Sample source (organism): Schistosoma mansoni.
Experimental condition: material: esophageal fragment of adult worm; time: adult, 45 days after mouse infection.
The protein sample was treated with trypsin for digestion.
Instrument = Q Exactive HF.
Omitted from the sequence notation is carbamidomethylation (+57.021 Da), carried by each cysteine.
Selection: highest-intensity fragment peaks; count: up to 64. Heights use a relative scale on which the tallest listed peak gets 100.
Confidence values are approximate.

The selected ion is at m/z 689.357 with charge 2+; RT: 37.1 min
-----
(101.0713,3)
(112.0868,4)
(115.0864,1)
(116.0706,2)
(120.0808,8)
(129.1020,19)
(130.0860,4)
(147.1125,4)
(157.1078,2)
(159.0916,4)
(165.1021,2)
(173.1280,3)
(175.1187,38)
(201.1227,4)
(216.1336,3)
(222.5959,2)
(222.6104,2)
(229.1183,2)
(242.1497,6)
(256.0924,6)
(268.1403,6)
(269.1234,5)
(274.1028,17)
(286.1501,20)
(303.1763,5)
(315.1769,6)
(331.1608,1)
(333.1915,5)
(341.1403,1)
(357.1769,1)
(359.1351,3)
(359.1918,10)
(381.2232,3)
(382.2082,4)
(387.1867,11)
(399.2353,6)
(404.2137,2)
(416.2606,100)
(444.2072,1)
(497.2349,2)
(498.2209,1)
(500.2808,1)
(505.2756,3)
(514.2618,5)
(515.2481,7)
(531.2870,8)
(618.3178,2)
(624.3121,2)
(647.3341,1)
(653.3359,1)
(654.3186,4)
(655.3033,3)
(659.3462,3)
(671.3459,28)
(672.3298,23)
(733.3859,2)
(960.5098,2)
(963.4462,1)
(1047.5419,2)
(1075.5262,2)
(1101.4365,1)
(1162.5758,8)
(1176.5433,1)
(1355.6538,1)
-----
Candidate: SKDSNLEVTAWK
Match confidence: highly likely
Formula: C60H96N16O21
Theoretical neutral mass: 1376.6936 Da
Matched intensity: 13%
Bonds covered: 7 of 11
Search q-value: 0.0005
From protein: Galectin domain-containing protein (A0A3Q0KNB5)
Location: 212-223
Protein's organism: Schistosoma mansoni
Residues the ladder does not order: S1-K2, N5-L6, E7-V8, T9-A10
Assigned peaks: 129.1020 (y1-H2O+), 1162.5758 (y10+), 333.1915 (y2+), 130.0860 (y1-NH3+), 159.0916 (W immonium), 147.1125 (y1+), 505.2756 (y4+), 216.1336 (b2+), 960.5098 (y8+), 1047.5419 (y9+), 733.3859 (y6+), 331.1608 (b3+)